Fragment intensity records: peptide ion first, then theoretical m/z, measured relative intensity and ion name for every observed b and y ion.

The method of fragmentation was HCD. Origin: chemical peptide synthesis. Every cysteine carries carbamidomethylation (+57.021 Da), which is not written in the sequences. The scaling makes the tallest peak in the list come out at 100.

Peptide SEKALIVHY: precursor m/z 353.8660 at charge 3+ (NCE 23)
418.208[100] y3+
529.298[77] b5+
531.293[58] y4+
319.140[52] y2+
416.214[41] b4+
266.150[21] y4++
182.081[20] y1+
422.258[19] y7++
486.779[11] y8++
715.414[11] y6+
217.082[9] b2+
345.177[8] b3+
644.377[7] y5+
741.451[4] b7+
265.153[4] b5++
208.611[2] b4++
439.758[2] b8++
209.608[2] y3++

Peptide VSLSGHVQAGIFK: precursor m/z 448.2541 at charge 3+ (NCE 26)
622.343[100] y12++
578.827[61] y11++
522.285[54] y10++
187.108[17] b2+
478.769[15] y9++
147.113[14] y1+
450.259[12] y8++
294.181[11] y2+
762.451[11] y7+
663.382[10] y6+
581.304[6] b6+
535.324[4] y5+
464.287[4] y4+
204.136[2] y3++
440.238[2] b9++

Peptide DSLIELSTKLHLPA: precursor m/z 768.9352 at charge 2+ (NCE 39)
187.108[100] y2+
316.150[32] b3+
203.066[15] b2+
429.234[13] b4+
558.277[10] b5+
1100.620[9] b10+
300.192[7] y3+
671.361[5] b6+
437.251[3] y4+
1237.679[3] b11+
1108.636[2] y10+
866.509[2] y8+
550.335[1] y5+
758.393[1] b7+
979.594[1] y9+
1350.763[1] b12+
987.536[1] b9+
619.343[1] b11++
1221.720[1] y11+
779.477[1] y7+

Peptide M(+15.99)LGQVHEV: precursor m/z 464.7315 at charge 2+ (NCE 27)
668.336[100] y6+
384.188[36] y3+
261.127[23] b2+
781.420[19] y7+
483.256[13] y4+
406.192[7] b7++
611.315[6] y5+
682.334[6] b6+
318.148[5] b3+
545.275[5] b5+
341.671[5] b6++
118.086[4] y1+
446.207[3] b4+
247.129[2] y2+

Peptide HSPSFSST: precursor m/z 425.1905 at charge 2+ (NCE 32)
225.098[100] b2+
120.066[67] y1+
625.283[40] y6+
409.183[32] b4+
556.251[23] b5+
207.098[21] y2+
643.283[13] b6+
712.315[7] y7+
322.145[6] b6++
730.315[2] b7+

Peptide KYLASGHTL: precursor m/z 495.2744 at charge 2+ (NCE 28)
698.383[100] y7+
861.446[83] y8+
429.727[69] b8++
585.299[60] y6+
379.203[47] b7++
233.150[42] y2+
757.399[38] b7+
292.166[31] b2+
514.262[26] y5+
405.250[16] b3+
370.208[11] y3+
427.230[11] y4+
620.340[10] b6+
476.287[8] b4+
132.102[4] y1+
563.319[3] b5+
858.447[2] b8+

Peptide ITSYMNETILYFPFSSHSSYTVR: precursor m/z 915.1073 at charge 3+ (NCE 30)
1267.607[100] y11+
634.307[53] y11++
707.841[37] y12++
1414.675[30] y12+
215.139[23] b2+
1023.485[20] y9+
845.915[19] y14++
1577.738[19] y13+
712.362[15] y6+
789.373[13] y13++
902.457[11] y15++
936.453[11] y8+
1170.554[10] y10+
849.421[10] y7+
1690.822[9] y14+
175.119[9] y1+
625.330[9] y5+
952.981[7] y16++
512.246[3] y9++
1017.502[3] y17++
585.781[2] y10++
1074.523[2] y18++
465.234[2] b4+

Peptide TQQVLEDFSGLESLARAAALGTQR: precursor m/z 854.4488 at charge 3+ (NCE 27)
1053.053[100] y20++
996.511[67] y19++
1166.616[49] y22++
1102.587[46] y21++
230.114[40] b2+
931.990[39] y18++
358.172[36] b3+
874.476[27] y17++
887.952[26] b16++
800.942[19] y16++
457.241[18] b4+
757.426[13] y15++
923.471[11] b17++
570.325[7] b5+
699.367[5] b6+
607.852[4] y12++
175.119[3] y1+

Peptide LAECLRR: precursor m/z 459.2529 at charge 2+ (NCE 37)
175.119[100] y1+
402.711[61] y6++
185.128[55] b2+
302.671[50] y4++
367.192[19] y5++
743.387[16] b6+
804.414[14] y6+
733.377[14] y5+
604.335[11] y4+
474.202[7] b4+
444.304[5] y3+
331.220[3] y2+
314.171[3] b3+

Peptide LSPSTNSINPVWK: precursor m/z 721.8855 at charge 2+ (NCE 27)
621.828[100] y11++
665.344[8] y12++
529.313[7] y4+
333.192[6] y2+
643.356[6] y5+
1058.563[5] y9+
957.515[5] y8+
1242.648[5] y11+
843.472[4] y7+
1145.595[4] y10+
201.123[4] b2+
756.440[3] y6+
147.113[3] y1+
600.299[1] b6+
1110.579[1] b11+
573.301[1] y10++
529.785[1] y9++
914.458[1] b9+
385.208[1] b4+
687.331[1] b7+
1329.680[1] y12+
432.261[1] y3+
486.256[1] b5+
800.415[1] b8+
1296.658[1] b12+
479.261[1] y8++
1011.511[1] b10+

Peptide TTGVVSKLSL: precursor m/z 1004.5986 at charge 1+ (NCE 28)
786.472[100] b8+
873.504[46] b9+
673.388[36] b7+
547.345[36] y5+
359.193[33] b4+
458.261[29] b5+
460.313[23] y4+
646.413[14] y6+
545.293[9] b6+
260.124[7] b3+